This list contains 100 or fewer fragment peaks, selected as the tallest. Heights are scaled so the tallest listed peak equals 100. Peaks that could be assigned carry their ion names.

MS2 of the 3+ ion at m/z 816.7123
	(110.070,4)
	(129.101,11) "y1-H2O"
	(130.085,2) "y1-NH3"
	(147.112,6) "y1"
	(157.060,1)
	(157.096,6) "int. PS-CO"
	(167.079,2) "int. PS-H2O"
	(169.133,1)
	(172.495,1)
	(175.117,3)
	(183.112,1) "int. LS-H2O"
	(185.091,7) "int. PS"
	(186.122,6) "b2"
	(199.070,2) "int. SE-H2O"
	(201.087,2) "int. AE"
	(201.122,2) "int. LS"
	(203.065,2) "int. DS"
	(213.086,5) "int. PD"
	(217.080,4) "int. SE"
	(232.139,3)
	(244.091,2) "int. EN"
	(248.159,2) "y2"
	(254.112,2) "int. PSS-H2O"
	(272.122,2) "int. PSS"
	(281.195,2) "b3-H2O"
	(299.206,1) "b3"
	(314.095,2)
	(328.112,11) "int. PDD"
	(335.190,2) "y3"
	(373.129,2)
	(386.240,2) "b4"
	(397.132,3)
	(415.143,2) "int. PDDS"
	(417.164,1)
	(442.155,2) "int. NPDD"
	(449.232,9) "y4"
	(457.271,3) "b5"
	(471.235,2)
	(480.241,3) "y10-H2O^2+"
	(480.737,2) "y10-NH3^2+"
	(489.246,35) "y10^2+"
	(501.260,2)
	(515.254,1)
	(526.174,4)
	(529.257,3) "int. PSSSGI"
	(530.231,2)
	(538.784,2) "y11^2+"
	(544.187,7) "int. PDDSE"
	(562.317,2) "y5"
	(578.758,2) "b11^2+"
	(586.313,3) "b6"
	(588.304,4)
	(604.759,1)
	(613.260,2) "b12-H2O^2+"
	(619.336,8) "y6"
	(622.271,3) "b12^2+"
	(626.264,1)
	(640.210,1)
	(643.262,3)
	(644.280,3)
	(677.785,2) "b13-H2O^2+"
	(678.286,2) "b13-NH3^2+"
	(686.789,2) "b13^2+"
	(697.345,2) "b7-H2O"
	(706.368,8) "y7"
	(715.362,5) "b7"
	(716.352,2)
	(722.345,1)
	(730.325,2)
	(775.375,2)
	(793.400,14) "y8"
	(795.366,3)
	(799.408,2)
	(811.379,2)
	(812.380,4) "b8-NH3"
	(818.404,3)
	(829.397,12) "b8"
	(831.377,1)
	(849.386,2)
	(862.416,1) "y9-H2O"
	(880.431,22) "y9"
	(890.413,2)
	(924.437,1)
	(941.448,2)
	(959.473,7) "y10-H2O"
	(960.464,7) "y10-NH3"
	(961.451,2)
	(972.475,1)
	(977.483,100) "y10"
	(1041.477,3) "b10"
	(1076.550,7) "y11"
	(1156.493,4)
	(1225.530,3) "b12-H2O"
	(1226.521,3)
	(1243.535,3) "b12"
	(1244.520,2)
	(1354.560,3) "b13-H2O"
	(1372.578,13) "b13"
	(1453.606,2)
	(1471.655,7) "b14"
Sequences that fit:
  GKLSAEENPDDSEVPSSSGINSTK (0.99)
Modifications: none
Calculated mass: 2447.1300 Da
From protein: General transcription factor 3C polypeptide 3 (GTF3C3, Q9Y5Q9)
Organism: Homo sapiens
Observed mass: 2447.115 Da

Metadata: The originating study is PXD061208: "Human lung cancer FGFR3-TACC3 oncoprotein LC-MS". Source organism: Homo sapiens. Experimental condition: strain: A549; material: cell lysate immunoprecipitate; extract: anti-FLAG immunoprecipitation. The proteins underwent trypsin digestion. Fragmentation by HCD; spectra measured on Orbitrap Exploris 480.